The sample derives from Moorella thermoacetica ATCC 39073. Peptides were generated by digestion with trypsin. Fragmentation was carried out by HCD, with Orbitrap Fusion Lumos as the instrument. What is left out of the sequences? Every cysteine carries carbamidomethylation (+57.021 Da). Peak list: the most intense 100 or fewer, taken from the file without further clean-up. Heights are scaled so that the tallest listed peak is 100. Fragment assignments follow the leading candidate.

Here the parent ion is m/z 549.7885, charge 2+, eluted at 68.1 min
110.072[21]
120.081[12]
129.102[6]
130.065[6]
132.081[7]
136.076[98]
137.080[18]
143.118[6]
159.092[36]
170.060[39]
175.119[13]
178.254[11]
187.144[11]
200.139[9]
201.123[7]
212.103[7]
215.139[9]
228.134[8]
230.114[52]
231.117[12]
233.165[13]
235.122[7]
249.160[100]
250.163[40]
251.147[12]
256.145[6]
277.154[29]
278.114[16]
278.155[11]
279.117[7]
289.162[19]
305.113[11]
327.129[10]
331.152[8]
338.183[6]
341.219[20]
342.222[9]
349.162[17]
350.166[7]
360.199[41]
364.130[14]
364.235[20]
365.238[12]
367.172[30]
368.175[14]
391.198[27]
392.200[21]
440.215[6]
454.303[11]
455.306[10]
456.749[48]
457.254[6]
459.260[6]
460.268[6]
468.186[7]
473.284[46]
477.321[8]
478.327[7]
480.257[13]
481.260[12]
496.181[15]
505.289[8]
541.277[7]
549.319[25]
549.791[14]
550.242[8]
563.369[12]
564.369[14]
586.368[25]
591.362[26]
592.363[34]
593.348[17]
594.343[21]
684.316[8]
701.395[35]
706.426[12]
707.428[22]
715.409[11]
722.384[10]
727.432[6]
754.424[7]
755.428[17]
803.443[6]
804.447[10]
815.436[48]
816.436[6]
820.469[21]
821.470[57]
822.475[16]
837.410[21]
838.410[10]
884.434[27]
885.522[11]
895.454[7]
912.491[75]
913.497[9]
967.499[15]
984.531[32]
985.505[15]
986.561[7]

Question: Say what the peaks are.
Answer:
159.092: immonium W
175.119: y1
256.145: a2
289.162: y3
327.129: PND internal
360.199: y4
440.215: PNDL internal
456.749: y9 2+
457.254: y9 2+ 13C
473.284: y5
496.181: b4-NH3
541.277: p-NH3 2+
549.791: p 2+
586.368: y6
701.395: y7
815.436: y8
816.436: y8 13C
912.491: y9
913.497: y9 13C

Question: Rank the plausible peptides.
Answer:
- WPNDLLAGGR	secure

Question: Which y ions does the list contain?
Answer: y1, y3, y4, y5, y6, y7, y8 and y9.

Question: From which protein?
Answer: Bifunctional ligase/repressor BirA (birA, Q2RM58), residues 180 to 189; it is shared, with other genes numbering 1.